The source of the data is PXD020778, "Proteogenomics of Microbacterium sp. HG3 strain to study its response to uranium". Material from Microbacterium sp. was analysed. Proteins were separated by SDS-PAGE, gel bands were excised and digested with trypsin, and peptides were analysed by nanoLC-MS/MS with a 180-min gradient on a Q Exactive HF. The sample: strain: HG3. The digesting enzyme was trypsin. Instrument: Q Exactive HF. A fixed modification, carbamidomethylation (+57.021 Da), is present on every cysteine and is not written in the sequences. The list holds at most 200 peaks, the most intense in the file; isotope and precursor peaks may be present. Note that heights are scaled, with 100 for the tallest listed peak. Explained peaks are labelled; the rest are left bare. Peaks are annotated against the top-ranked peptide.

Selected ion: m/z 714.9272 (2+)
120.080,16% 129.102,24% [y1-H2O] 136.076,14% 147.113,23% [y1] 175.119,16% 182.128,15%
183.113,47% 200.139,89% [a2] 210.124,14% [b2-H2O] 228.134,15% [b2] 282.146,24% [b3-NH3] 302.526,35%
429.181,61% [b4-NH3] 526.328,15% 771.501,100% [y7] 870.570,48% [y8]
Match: QVAM[Oxidation]LVPTTLLVK, 0.90
PTMs: oxidation on M4
Formula: C65H117N15O18S
Backbone bonds with an ion: 4 of 12
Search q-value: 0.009
Measured neutral mass: 1427.840 Da
Order not fixed by the main ion series: Q1-V2, A3-L5, P7-V12